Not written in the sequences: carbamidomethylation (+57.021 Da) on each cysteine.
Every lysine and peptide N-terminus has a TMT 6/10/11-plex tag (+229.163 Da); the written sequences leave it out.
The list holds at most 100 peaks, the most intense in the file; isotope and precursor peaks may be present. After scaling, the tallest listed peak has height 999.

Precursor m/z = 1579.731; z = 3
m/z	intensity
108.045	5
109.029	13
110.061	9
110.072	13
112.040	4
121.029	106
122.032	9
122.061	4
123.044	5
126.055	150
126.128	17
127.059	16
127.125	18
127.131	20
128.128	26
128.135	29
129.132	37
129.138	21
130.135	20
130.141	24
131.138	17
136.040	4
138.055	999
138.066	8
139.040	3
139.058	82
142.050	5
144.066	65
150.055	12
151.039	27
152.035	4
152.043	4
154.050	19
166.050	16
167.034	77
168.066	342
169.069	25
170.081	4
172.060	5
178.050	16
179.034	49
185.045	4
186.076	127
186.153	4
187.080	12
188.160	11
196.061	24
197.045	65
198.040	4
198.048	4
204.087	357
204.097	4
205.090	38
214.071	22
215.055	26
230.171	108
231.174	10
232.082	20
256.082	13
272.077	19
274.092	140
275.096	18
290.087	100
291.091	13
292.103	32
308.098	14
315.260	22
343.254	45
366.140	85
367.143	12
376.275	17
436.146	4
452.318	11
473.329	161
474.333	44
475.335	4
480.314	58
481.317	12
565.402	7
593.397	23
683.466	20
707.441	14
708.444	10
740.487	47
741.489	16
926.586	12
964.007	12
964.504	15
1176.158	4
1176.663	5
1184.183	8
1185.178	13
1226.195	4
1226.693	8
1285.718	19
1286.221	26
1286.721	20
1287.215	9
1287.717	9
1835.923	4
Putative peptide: no reliable match
Neutral mass: 4736.171 Da

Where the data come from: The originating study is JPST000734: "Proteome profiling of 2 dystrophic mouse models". Source organism: Mus musculus. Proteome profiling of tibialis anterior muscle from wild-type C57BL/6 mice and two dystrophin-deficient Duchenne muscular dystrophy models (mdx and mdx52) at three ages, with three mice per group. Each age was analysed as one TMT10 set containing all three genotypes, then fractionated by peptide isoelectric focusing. Conditions of this sample: strain: C57BL/6 background; material: tibialis anterior muscle; health: mixed: healthy and Duchenne muscular dystrophy models; multiplexed genotypes: wild type, mdx, mdx52 (3 mice each); fraction: IEF fraction 18. The digestion used trypsin. Note that the data were acquired on Q Exactive with HCD fragmentation.